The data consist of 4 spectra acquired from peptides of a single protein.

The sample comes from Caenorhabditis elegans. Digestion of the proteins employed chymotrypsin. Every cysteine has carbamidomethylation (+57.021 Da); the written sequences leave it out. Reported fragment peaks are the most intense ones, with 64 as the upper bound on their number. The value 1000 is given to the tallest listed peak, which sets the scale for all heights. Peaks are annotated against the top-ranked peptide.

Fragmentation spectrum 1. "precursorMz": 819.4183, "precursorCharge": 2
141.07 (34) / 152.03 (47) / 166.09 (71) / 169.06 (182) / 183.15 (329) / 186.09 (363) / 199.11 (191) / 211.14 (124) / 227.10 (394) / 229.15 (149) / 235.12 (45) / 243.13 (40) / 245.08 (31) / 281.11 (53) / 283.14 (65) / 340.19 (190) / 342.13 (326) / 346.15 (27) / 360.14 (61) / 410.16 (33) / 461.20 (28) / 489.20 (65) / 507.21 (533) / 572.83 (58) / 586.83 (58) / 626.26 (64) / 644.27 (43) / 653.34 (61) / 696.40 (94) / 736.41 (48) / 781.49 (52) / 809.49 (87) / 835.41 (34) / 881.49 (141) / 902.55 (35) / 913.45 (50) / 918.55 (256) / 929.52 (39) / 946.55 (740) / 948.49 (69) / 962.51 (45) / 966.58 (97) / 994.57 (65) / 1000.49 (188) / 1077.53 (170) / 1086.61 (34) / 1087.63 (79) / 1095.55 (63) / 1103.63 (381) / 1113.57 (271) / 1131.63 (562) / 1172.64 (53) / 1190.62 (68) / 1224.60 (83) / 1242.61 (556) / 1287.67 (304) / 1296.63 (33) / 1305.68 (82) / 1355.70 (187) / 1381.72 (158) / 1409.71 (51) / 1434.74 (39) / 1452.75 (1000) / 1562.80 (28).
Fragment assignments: {"y1": 166.09, "y2": 281.11, "y3": 410.16, "y4": 507.21, "y5": 644.27, "y7": 913.45, "y8": 1000.49, "y9": 1113.57, "y10": 1242.61, "y11": 1355.70, "y12": 1452.75, "b2": 186.09, "b3": 283.14, "b8": 881.49, "b9": 994.57, "b10": 1131.63, "y4-H2O": 489.20, "y5-H2O": 626.26, "y10-H2O": 1224.60, "y12-H2O": 1434.74, "y13-H2O": 1562.80, "b2-NH3": 169.06, "a9": 966.58, "a10": 1103.63, "PI-CO internal": 183.15, "PE-CO internal": 199.11, "PI internal": 211.14, "PE internal": 227.10, "HP internal": 235.12, "IE internal": 243.13, "ED internal": 245.08, "PIE internal": 340.19, "PED internal": 342.13, "PIEISR internal": 696.40}
Best hit: GQPIEISRLHPEDF
Probability correct: 0.99

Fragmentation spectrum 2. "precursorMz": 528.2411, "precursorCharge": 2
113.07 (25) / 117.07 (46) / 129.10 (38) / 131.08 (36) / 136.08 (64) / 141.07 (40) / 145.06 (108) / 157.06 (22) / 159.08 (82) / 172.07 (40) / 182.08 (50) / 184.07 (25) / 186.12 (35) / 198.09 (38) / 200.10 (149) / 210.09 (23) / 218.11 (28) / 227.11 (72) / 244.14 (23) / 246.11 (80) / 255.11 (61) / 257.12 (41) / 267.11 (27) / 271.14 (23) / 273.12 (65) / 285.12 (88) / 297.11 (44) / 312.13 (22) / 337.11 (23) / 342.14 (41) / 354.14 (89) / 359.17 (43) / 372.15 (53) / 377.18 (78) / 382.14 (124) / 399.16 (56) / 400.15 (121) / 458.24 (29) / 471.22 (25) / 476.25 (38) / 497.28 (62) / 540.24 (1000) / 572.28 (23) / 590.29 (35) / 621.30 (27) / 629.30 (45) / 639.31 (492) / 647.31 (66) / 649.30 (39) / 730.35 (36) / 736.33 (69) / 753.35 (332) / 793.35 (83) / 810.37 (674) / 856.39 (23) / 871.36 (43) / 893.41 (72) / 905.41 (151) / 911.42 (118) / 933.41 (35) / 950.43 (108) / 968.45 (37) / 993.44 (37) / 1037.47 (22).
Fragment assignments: {"y1": 182.08, "y2": 297.11, "y4": 540.24, "y5": 639.31, "y6": 753.35, "y6²⁺": 377.18, "y7": 810.37, "y8": 911.42, "y9": 968.45, "b2": 145.06, "b3": 246.11, "y5-H2O": 621.30, "y6-NH3": 736.33, "y7-NH3": 793.35, "y8-H2O": 893.41, "y9-H2O": 950.43, "b4-H2O": 285.12, "b5-H2O": 399.16, "b5-NH3": 400.15, "b9-H2O": 856.39, "a2": 117.07, "a3": 218.11, "GT-CO internal": 131.08, "GT-H2O internal": 141.07, "GT internal": 159.08, "GN internal": 172.07, "SR internal": 244.14, "TGN-H2O internal": 255.11, "GNV internal": 271.14, "TGN internal": 273.12, "SRD internal": 359.17, "VSRD internal": 458.24, "immonium Y": 136.08}
Best hit: SGTGNVSRDY
Probability correct: 0.99

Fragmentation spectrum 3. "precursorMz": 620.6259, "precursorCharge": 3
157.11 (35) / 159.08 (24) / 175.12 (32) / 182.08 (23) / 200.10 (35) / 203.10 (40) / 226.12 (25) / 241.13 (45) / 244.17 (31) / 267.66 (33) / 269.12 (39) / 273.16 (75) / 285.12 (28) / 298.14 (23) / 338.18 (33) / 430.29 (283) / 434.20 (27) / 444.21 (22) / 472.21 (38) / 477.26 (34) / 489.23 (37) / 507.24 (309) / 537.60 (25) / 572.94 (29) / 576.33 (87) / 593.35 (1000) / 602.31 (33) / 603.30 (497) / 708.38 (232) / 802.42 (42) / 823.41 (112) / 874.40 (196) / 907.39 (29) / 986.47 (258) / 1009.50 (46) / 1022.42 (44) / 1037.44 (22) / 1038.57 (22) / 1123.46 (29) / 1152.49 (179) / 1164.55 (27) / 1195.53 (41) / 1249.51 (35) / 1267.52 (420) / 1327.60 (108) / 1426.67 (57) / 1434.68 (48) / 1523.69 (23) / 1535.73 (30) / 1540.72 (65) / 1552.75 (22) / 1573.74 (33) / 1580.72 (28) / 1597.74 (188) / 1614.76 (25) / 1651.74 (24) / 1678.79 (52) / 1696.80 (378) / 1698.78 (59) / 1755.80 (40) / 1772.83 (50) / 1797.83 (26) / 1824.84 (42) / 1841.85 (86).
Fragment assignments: {"y1": 182.08, "y2": 338.18, "y4": 593.35, "y5": 708.38, "y6": 823.41, "y7": 986.47, "y13": 1614.76, "y15": 1772.83, "b9": 874.40, "b11": 1152.49, "b12": 1267.52, "b15": 1678.79, "y3-NH3": 477.26, "y4-NH3": 576.33, "y10-NH3": 1327.60, "y11-NH3": 1426.67, "y12-NH3": 1540.72, "y13-NH3": 1597.74, "y14-NH3": 1698.78, "y15-NH3": 1755.80, "b4-H2O": 285.12, "b12-H2O": 1249.51, "GT internal": 159.08}
Best hit: SGTGNVSRDYDDVRRY
Probability correct: 0.99

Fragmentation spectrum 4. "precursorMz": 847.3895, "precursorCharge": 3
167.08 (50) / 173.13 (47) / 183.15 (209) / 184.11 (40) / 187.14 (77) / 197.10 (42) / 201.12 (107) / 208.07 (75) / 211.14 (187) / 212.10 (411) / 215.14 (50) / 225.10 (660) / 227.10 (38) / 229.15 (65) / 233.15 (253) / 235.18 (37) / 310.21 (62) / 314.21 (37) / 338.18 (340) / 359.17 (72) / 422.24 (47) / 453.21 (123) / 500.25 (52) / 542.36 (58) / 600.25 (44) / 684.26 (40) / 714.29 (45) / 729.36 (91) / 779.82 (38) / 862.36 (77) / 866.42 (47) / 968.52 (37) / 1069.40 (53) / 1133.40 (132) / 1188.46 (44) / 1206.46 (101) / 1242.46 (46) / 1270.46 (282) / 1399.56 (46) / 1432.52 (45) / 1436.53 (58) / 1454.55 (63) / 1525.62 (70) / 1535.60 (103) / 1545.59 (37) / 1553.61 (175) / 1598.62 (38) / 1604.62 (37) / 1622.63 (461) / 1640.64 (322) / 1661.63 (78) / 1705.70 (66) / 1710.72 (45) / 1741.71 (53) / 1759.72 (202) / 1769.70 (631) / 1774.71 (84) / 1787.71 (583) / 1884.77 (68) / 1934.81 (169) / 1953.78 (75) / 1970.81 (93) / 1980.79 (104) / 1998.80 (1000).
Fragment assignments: {"y2": 233.15, "y5": 542.36, "b2": 225.10, "b3": 338.18, "b4": 453.21, "b5": 600.25, "b7": 714.29, "b11": 1133.40, "b12": 1270.46, "b13²⁺": 684.26, "b14": 1454.55, "b15": 1553.61, "b16": 1640.64, "b17": 1787.71, "b18": 1884.77, "b19": 1998.80, "y2-H2O": 215.14, "y3-H2O": 314.21, "b11-CH4SO": 1069.40, "b12-CH4SO": 1206.46, "b14-H2O": 1436.53, "b15-H2O": 1535.60, "b16-H2O": 1622.63, "b17-H2O": 1769.70, "b19-CH4SO": 1934.81, "b19-H2O": 1980.79, "a2": 197.10, "a12": 1242.46, "a15": 1525.62, "a17": 1759.72, "a19": 1970.81, "VT-CO internal": 173.13, "PL-CO internal": 183.15, "PN-CO internal": 184.11, "VT internal": 201.12, "PL internal": 211.14, "PN internal": 212.10, "PLV internal": 310.21, "FPN internal": 359.17, "PNPL internal": 422.24}
Best hit: SHIDM[Oxidation]GGCSGDHPSVSFPNPLVTL
Probability correct: 0.99

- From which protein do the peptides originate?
  Putative aminopeptidase W07G4.4 (lap-2, Q27245).

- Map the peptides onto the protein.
  SGTGNVSRDY (82-91), SGTGNVSRDYDDVRRY (82-97), GQPIEISRLHPEDF (423-436), SHIDMGGCSGDHPSVSFPNPLVTL (490-513).

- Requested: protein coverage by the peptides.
  In residues: 54 of 522, or 10%.